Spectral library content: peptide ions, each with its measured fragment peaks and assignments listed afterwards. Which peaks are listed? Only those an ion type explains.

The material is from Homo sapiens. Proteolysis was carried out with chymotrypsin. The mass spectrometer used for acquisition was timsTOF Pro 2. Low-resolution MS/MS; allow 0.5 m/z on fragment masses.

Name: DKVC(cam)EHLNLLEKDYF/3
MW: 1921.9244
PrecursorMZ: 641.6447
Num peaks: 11
498.76 561 b8++
555.29 307 b9++
586.98 300 b14+++
611.84 469 b10++
632.29 303 b5
701.33 999 y5
790.88 506 y12++
797.90 345 b13++
814.40 593 y6
840.41 451 y13++
879.93 634 b14++
Certainty: confident

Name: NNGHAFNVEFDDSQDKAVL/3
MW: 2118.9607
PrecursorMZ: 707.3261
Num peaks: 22
378.20 99 b7++
423.20 55 b4
427.73 81 b8++
492.25 216 b9++
494.24 102 b5
565.78 78 b10++
673.40 80 y6
755.33 273 b7
756.34 98 b7 13C
760.32 64 y7
854.40 249 b8
855.40 125 b8 13C
875.45 206 y8
909.89 287 b16++
936.40 121 b17-H2O++
945.90 999 b17++
983.43 163 b9
990.48 121 y9
991.47 70 y9 13C
995.43 703 b18++
1137.52 86 y10
1138.52 75 y10 13C
Certainty: confident

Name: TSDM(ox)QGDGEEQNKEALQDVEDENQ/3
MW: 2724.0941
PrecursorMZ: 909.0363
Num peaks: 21
244.13 213 y2-NH3
261.15 293 y2
505.22 666 y4
634.25 459 y5
636.25 202 b6
733.32 178 y6
783.31 233 b14++
818.83 460 b15++
830.33 217 y14++ or y7-H2O
848.33 607 y7
875.37 877 b16++
903.36 474 precursor-H2O+++
939.39 999 b17++
976.38 472 y8
997.40 319 b18++
1037.93 204 b19-NH3++ or b19-H2O++
1046.43 684 b19++
1110.95 786 b20++
1168.45 404 b21++
1233.47 564 b22++
1289.98 329 b23++
Certainty: confident